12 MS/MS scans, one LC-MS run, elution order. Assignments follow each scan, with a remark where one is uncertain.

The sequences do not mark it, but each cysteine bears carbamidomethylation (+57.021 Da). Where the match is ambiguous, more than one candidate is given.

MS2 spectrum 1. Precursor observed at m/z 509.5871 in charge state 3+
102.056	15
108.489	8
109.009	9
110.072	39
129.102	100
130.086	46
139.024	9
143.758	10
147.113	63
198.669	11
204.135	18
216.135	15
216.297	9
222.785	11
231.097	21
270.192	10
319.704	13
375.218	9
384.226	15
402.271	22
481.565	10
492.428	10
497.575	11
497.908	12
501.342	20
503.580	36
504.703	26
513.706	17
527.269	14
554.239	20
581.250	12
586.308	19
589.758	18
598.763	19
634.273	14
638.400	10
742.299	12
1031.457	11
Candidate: EESKGNDEHVAAIK
Confidence: very high, 99%
Modifications: none; Error: +1.5 ppm; Explained intensity: 76%; Backbone bonds with an ion: 8 of 13; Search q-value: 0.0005; Taxon: Physcomitrium patens
Fragment matches: 102.056: a1 | 110.072: H immonium | 129.102: y1-H2O | 130.086: y1-NH3 | 147.113: y1 | 216.135: SK internal | 231.097: a2 | 319.704: y6²⁺ | 375.218: y7-H2O²⁺ | 384.226: y7²⁺ | 402.271: y4 | 501.342: y5 | 503.580: precursor-H2O³⁺ | 504.703: b9-H2O²⁺ | 513.706: b9²⁺ | 527.269: y10²⁺ | 554.239: b10-H2O²⁺ | 589.758: b11-H2O²⁺ | 598.763: b11²⁺ | 634.273: b12²⁺ | 638.400: y6 | 742.299: b7-H2O

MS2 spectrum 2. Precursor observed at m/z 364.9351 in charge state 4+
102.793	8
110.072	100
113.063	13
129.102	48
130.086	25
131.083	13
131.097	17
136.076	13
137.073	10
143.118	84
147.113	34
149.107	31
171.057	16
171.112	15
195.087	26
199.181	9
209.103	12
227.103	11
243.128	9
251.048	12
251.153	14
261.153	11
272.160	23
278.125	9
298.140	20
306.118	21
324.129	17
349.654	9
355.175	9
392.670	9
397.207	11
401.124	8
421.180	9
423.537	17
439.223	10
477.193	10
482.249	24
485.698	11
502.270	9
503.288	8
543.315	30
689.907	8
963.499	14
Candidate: AVEGHPDAHPEAVK
Confidence: high, 90%
Modifications: none; Error: +0.4 ppm; Explained intensity: 64%; Backbone bonds with an ion: 4 of 13; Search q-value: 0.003; Taxon: Physcomitrium patens
Fragment matches: 110.072: H immonium | 129.102: y1-H2O | 130.086: y1-NH3 | 143.118: a2 | 147.113: y1 | 171.112: b2 | 195.087: GH internal | 209.103: AH internal | 227.103: PE internal | 272.160: y5²⁺ | 298.140: PEA internal | 306.118: EGH-H2O internal | 324.129: EGH internal | 397.207: PEAV internal | 421.180: EGHP internal | 482.249: y9²⁺ | 543.315: y5 | 963.499: y9

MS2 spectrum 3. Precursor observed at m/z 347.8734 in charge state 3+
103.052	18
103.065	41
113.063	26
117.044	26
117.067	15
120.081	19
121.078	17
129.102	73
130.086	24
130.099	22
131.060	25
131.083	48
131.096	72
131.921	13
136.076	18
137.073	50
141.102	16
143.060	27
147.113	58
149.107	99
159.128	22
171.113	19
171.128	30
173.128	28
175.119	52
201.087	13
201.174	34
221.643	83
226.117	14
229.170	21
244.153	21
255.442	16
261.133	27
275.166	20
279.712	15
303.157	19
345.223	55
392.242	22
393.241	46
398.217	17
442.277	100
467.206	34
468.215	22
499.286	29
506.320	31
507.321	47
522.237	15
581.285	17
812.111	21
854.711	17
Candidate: KAVAETPAVR
Confidence: high, 90%
Modifications: none; Error: +0.5 ppm; Explained intensity: 21%; Backbone bonds with an ion: 4 of 9; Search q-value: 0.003; Taxon: Physcomitrium patens
Fragment matches: 141.102: b3-H2O²⁺ | 175.119: y1 | 221.643: y4²⁺ | 345.223: y3 | 442.277: y4 | 499.286: b5

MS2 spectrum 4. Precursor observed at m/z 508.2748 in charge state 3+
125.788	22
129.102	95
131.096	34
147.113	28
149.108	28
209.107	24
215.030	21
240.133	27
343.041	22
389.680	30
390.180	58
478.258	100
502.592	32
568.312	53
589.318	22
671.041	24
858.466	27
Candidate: KEAAPAPPVKEEEK
Confidence: low, 60%
Not ruled out: anything else - low, 40%
Fragment matches: 129.102: y1-H2O | 147.113: y1 | 240.133: b2-H2O | 478.258: y8²⁺ | 502.592: precursor-NH3³⁺ | 568.312: b6 | 589.318: y11-NH3²⁺ | 858.466: y7

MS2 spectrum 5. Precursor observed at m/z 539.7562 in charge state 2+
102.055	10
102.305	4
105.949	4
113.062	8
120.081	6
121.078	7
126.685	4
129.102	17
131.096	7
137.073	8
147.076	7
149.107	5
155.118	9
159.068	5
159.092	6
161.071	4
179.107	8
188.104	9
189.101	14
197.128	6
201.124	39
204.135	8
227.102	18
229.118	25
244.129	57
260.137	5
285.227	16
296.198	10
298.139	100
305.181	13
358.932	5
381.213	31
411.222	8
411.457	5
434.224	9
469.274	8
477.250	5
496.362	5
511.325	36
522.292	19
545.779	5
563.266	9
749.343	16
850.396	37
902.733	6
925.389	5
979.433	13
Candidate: VETWEESAK
Confidence: very high, 99%
Modifications: none; Error: -0.0 ppm; Explained intensity: 29%; Backbone bonds with an ion: 6 of 8; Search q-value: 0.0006; Taxon: Physcomitrium patens
Fragment matches: 102.055: E immonium | 129.102: y1-H2O | 159.092: W immonium | 201.124: a2 | 229.118: b2 | 305.181: y3 | 434.224: y4 | 563.266: y5 | 749.343: y6 | 850.396: y7 | 979.433: y8

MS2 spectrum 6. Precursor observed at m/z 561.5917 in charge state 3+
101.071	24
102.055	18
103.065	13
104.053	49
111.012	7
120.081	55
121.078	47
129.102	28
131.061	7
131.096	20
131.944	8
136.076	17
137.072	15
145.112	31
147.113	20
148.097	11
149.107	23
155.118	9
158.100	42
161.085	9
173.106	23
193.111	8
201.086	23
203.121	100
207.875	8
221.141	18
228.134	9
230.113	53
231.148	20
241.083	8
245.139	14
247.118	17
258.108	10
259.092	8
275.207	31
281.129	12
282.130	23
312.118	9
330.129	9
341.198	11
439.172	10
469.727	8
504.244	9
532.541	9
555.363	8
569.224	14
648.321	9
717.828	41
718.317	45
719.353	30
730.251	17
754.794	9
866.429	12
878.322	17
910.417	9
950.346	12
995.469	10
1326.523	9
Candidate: MVQEAEEFAEEDKK
Confidence: high, 90%
Modifications: none; Error: +1.6 ppm; Explained intensity: 43%; Backbone bonds with an ion: 6 of 13; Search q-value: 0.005; Taxon: Physcomitrium patens
Fragment matches: 101.071: Q immonium | 102.055: E immonium | 104.053: M immonium | 120.081: F immonium | 129.102: y1-H2O | 147.113: y1 | 203.121: a2 | 275.207: y2 | 312.118: EAE-H2O internal | 330.129: EAE internal | 648.321: y5 | 717.828: y12-H2O²⁺ | 718.317: y12-NH3²⁺ | 719.353: y6 | 866.429: y7 | 995.469: y8

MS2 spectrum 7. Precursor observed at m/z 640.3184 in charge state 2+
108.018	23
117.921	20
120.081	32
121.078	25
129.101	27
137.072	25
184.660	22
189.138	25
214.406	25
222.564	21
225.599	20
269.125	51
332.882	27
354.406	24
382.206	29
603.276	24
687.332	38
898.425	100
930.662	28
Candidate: GPNLPNPVDGDGK
Confidence: high, 90%
Modifications: none; Error: +1.4 ppm; Explained intensity: 46%; Backbone bonds with an ion: 3 of 12; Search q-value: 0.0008; Taxon: Physcomitrium patens
Fragment matches: 129.101: y1-H2O | 137.072: b2-H2O | 269.125: b3 | 382.206: b4 | 687.332: y7 | 898.425: y9

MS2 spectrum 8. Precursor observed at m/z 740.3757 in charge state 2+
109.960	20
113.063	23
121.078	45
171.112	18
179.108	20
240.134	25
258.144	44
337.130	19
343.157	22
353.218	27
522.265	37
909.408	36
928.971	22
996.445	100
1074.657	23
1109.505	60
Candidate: IGSILSGGGSEPSYR
Confidence: high, 90%
Modifications: none; Error: +0.2 ppm; Explained intensity: 64%; Backbone bonds with an ion: 6 of 14; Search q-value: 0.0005; Taxon: Physcomitrium patens
Fragment matches: 171.112: b2 | 240.134: b3-H2O | 258.144: b3 | 353.218: b4-H2O | 522.265: y4 | 909.408: y9 | 996.445: y10 | 1109.505: y11

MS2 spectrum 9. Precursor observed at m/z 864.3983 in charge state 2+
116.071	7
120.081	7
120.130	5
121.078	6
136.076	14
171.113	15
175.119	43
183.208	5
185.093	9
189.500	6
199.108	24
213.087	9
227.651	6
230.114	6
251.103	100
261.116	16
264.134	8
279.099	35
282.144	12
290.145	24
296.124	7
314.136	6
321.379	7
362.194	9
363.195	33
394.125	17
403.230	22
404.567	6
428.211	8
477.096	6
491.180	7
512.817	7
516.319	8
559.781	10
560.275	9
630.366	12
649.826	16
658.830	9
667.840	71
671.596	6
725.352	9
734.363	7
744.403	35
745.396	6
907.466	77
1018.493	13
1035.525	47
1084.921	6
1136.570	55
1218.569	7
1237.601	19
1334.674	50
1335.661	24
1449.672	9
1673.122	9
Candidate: DYDPTTQYNNLLDR
Confidence: very high, 99%
Modifications: none; Error: +1.3 ppm; Explained intensity: 74%; Backbone bonds with an ion: 12 of 13; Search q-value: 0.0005; Taxon: Physcomitrium patens
Fragment matches: 136.076: Y immonium | 171.113: PT-CO internal | 175.119: y1 | 185.093: DP-CO internal | 199.108: PT internal | 213.087: DP internal | 230.114: TQ internal | 251.103: a2 | 279.099: b2 | 290.145: y2 | 296.124: DPT-H2O internal | 314.136: DPT internal | 394.125: b3 | 403.230: y3 | 491.180: b4 | 516.319: y4 | 559.781: y9-H2O²⁺ | 560.275: y9-NH3²⁺ | 630.366: y5 | 658.830: y11-H2O²⁺ | 667.840: y11²⁺ | 725.352: y12²⁺ | 744.403: y6 | 907.466: y7 | 1018.493: y8-NH3 | 1035.525: y8 | 1136.570: y9 | 1334.674: y11

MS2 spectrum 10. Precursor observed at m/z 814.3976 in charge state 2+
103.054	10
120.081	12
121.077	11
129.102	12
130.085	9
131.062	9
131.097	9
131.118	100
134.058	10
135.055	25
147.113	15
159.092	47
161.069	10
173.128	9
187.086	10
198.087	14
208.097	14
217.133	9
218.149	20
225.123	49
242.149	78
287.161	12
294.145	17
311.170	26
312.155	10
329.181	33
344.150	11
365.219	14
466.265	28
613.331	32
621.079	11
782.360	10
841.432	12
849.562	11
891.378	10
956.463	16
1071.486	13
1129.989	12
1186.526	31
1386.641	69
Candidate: LQSLDDDEVFTFAK
Confidence: very high, 99%
Modifications: none; Error: +1.8 ppm; Explained intensity: 56%; Backbone bonds with an ion: 11 of 13; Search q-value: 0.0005
Fragment matches: 120.081: F immonium | 129.102: y1-H2O | 130.085: y1-NH3 | 147.113: y1 | 218.149: y2 | 225.123: b2-NH3 | 242.149: b2 | 311.170: b3-H2O | 312.155: b3-NH3 | 329.181: b3 | 365.219: y3 | 466.265: y4 | 613.331: y5 | 841.432: y7 | 956.463: y8 | 1071.486: y9 | 1186.526: y10 | 1386.641: y12

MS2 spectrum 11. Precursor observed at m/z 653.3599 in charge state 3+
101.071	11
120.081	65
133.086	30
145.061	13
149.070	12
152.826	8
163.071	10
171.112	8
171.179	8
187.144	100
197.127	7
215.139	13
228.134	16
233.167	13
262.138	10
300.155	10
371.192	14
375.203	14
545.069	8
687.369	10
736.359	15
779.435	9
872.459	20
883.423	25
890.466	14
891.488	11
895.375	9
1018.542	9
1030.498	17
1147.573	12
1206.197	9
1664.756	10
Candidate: TLGELALLEQPFIRDDK
Confidence: high, 90%
Modifications: none; Error: +3.0 ppm; Explained intensity: 58%; Backbone bonds with an ion: 7 of 16; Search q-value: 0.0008
Fragment matches: 101.071: Q immonium | 120.081: F immonium | 171.112: LG internal | 187.144: a2 | 197.127: b2-H2O | 215.139: b2 | 262.138: y2 | 300.155: LGE internal | 371.192: LEQ internal | 687.369: y11²⁺ | 779.435: y13²⁺ | 872.459: y15²⁺ | 890.466: y7 | 1018.542: y8 | 1147.573: y9

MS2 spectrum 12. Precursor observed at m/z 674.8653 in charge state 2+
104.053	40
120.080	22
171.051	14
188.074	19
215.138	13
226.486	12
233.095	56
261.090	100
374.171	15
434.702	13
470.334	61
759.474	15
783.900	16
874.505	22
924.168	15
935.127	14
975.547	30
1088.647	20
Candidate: MELTDAAFPLLK
Confidence: high, 90%
Modifications: none; Error: +3.9 ppm; Explained intensity: 79%; Backbone bonds with an ion: 5 of 11; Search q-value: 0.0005; Taxon: Physcomitrium patens
Fragment matches: 104.053: M immonium | 120.080: F immonium | 215.138: LT internal | 233.095: a2 | 261.090: b2 | 374.171: b3 | 470.334: y4 | 759.474: y7 | 874.505: y8 | 975.547: y9 | 1088.647: y10

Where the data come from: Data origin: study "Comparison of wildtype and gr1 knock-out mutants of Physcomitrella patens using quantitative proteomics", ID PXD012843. The sample was taken from Physcomitrium patens. The sample: material: protonema; treatment: low light; mixed genotypes: wild type background (plastid roGFP2 sensor line) and gr1 knockout. Proteolysis was carried out with trypsin. Tandem mass spectra were obtained on Q Exactive by means of HCD fragmentation.